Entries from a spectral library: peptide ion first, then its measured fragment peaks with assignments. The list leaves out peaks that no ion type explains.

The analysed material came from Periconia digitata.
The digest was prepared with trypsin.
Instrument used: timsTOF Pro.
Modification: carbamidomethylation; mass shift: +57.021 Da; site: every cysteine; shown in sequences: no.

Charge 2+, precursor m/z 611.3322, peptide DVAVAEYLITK
286.137	179	b3
385.205	61	b4
837.468	999	y7
936.531	499	y8
1007.570	741	y9
Probability correct: 0.99

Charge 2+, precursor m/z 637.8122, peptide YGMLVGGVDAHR
221.087	18	b2
324.135	24	a3
352.127	76	b3
383.212	21	y3
462.254	13	y9++
465.210	105	b4
498.249	16	y4
536.289	47	a5
564.278	96	b5
597.309	81	y5
629.312	15	p-NH3++
654.325	73	y6
660.315	14	b7-H2O
711.349	999	y7
810.421	435	y8
923.500	232	y9
1054.546	43	y10
1111.561	16	y11
1274.622	588	p
Probability correct: 0.99

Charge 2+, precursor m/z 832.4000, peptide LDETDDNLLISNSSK
358.162	22	b3
435.214	29	y4
522.248	228	y5
556.217	27	b5-H2O
574.236	28	b5
635.331	175	y6
671.253	29	b6-H2O
689.254	35	b6
718.348	26	y13++
748.414	168	y7
786.268	36	b7-NH3
803.307	25	b7
861.498	45	y8
899.378	38	b8-NH3
916.377	67	b8
975.534	42	y9
1012.435	18	b9-NH3
1029.478	37	b9
1090.578	38	y10
1125.529	28	b10-NH3
1142.553	57	b10
1205.601	43	y11
1306.642	52	y12
1663.787	999	p
Probability correct: 0.99